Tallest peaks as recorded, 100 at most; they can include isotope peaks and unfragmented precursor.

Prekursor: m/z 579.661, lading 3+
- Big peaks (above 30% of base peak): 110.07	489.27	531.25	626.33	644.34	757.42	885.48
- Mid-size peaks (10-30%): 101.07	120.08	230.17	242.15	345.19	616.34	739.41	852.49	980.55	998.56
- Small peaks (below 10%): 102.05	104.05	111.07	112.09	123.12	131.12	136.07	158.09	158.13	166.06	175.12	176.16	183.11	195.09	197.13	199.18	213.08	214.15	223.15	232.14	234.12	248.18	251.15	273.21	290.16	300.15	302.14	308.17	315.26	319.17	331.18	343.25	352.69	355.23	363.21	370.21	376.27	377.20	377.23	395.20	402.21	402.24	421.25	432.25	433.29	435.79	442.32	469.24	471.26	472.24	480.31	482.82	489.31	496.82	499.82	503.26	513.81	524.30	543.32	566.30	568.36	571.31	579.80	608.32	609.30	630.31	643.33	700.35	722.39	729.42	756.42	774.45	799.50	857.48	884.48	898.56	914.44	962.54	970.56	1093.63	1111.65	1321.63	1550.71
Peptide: [+229.1629]-N[+0.9840]GEIIQLIHGISGR
P(correct): 0.99
Lower-ranked matches: none
Formula: C73[13C]4H130N21[15N]O23; Monoisotopic mass: 1735.9784 Da; Backbone bonds with an ion: 13 of 13; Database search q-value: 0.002; Source protein: dolichyl-phosphate-mannose--protein mannosyltransferase (NEMVEDRAFT_v1g175881, A7SZW5); Organism: Nematostella vectensis; Measured neutral mass: 1735.961 Da; Order not shown by the fragments: none
Interpreted peaks: 626.33 [y6]; 644.34 [b4]; 110.07 [imm H]; 489.27 [y5]; 757.42 [b5]; 885.48 [b6]; 531.25 [b3]; 739.41 [y7]; 101.07 [imm Q]; 345.19 [b1]; 230.17 [whole tag]; 852.49 [y8]; 616.34 [b9-NH3++]; 998.56 [b7]; 980.55 [y9]; 242.15 [internal-IQ]; 175.12 [y1]; 432.25 [y4]; 102.05 [imm E]; 319.17 [y3]; 195.09 [internal-HG]; 308.17 [internal-IHG]; 609.30 [y6-NH3]; 112.09 [imm R-NH3]; 158.09 [y1-NH3]; 302.14 [y3-NH3]; 857.48 [a6]; 251.15 [internal-IH]; 729.42 [a5]; 1111.65 [b8]; 214.15 [internal-IQ-CO]; 962.54 [y9-H2O]; 503.26 [a3]; 111.07 [imm H 13C]; 472.24 [y5-NH3]; 970.56 [a7]; 370.21 [y7++]; 355.23 [internal-IIQ]; 1093.63 [y10]; 402.21 [b2]; 421.25 [internal-LIHG]; 223.15 [internal-IH-CO]; 395.20 [internal-HGIS]; 608.32 [y6-H2O]; 471.26 [y5-H2O]; 722.39 [y7-NH3]; 300.15 [internal-GEI]; 232.14 [y2]

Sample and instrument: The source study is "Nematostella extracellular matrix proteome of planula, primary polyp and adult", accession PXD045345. Species sampled: Nematostella vectensis. Experimental condition: material: decellularized mesoglea (extracellular matrix). Digested with trypsin. Note that the instrument was Q Exactive.